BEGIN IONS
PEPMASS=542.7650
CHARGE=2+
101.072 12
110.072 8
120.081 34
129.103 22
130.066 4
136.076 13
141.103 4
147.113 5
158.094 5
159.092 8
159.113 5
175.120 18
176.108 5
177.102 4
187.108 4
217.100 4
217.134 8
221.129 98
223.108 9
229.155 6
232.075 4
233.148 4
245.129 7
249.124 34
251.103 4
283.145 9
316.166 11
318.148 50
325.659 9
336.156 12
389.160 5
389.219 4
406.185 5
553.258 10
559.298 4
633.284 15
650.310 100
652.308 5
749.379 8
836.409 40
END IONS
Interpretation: TFSVPFAC(cam)R
How sure: 99%
Other candidates: none in contention
PTMs: carbamidomethylation on C8
Formula: C49H73N13O13S
Matched intensity: 78%
Bonds covered: 6 of 8
Protein: COX assembly mitochondrial protein (NCU03135, Q7SDV5)
Order not shown by the fragments: T1-F2, A7-C8
Annotated peaks: 650.310 y5, 221.129 a2, 318.148 b3-H2O, 836.409 y7, 249.124 b2, 120.081 imm F, 175.120 y1, 633.284 y5-NH3, 336.156 b3, 316.166 int(PFA), 553.258 y4, 325.659 y5^2, 749.379 y6, 217.134 int(PF-CO), 245.129 int(PF), 158.094 y1-NH3, 389.160 y3-NH3, 159.113 int(SV-CO), 406.185 y3, 187.108 int(SV), 232.075 int(AC(cam))

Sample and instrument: Source organism: Neurospora crassa. Sample details: strain: FGSC 2489; genotype: wild type; medium: Vogel's salts, pre-grown on 2% sucrose; treatment: cellobiose; dose: 0.5%; time: 2 minute. Cleavage enzyme: trypsin. Instrument of acquisition: Q Exactive.